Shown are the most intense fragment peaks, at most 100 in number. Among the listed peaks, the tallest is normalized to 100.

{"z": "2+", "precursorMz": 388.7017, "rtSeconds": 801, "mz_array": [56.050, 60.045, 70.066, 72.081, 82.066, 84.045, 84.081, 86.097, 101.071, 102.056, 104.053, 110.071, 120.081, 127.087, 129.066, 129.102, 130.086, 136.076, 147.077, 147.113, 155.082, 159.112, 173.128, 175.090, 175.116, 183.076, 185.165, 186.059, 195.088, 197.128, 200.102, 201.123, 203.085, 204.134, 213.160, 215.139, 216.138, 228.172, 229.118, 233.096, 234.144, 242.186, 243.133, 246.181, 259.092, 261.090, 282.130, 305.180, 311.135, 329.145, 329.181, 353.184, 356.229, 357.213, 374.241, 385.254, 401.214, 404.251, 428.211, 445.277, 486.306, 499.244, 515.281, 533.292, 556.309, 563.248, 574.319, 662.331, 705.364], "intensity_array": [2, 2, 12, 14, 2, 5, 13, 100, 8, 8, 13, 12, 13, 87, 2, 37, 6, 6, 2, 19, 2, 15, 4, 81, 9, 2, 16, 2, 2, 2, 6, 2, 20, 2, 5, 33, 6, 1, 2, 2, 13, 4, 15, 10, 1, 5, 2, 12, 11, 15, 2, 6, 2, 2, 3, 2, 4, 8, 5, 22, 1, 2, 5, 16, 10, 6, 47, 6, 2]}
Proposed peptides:
- AMEAQVK (very high, 99%)
Modifications: none
Elemental formula: C32H57N9O11S
Theoretical neutral mass: 775.3898 Da
Mass error: -1.3 ppm
Matched intensity: 44%
Bond coverage: 6 of 6
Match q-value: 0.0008
Precursor neutral mass: 775.389 Da
Matched peaks:
immonium V	72.081
immonium E-H2O	84.045
immonium K-NH3	84.081
immonium Q	101.071
immonium E	102.056
immonium M	104.053
y1-H2O	129.102
y1-NH3	130.086
y1	147.113
a2	175.090
b2	203.085
y2-H2O	228.172
y2	246.181
int(EAQ-H2O)	311.135
int(EAQ)	329.145
y6++	353.184
y3-H2O	356.229
y3-NH3	357.213
y3	374.241
int(EAQV)	428.211
y4	445.277
y5-H2O	556.309
y5	574.319
y6	705.364

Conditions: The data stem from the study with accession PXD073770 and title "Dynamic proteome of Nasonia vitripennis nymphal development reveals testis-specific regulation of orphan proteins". Source organism: Nasonia vitripennis. Proteins were cut into peptides with trypsin. Measured on Q Exactive HF.